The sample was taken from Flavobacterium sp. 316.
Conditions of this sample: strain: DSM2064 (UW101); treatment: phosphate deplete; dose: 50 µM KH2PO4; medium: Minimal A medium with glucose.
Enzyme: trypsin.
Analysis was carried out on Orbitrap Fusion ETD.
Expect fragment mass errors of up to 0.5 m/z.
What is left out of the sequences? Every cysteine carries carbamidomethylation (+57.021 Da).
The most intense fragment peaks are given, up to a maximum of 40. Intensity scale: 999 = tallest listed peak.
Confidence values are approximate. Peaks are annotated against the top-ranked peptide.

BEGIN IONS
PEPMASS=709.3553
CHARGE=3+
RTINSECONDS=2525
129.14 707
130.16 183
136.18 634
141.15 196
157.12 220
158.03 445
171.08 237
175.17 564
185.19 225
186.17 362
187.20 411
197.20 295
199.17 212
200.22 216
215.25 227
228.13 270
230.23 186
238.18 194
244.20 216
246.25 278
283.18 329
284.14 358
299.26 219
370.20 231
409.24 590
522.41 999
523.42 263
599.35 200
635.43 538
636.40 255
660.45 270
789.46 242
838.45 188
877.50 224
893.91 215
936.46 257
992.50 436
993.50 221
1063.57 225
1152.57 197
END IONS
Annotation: 175.17 [y1 +R], 838.45 [y7], 1152.57 [y10 +GEK], 186.17 [b2 +NA], 299.26 [b3 +L], 157.12 [y1-H2O], 158.03 [a2], 136.18 [immonium Y]
Best match: NALNIADVYGEKGYVTNER [0.90]
Mods: none | Formula: C92H144N26O32 | Calculated monoisotopic mass: 2125.0440 Da | Error: +0.0 ppm | Bonds covered: 5 of 18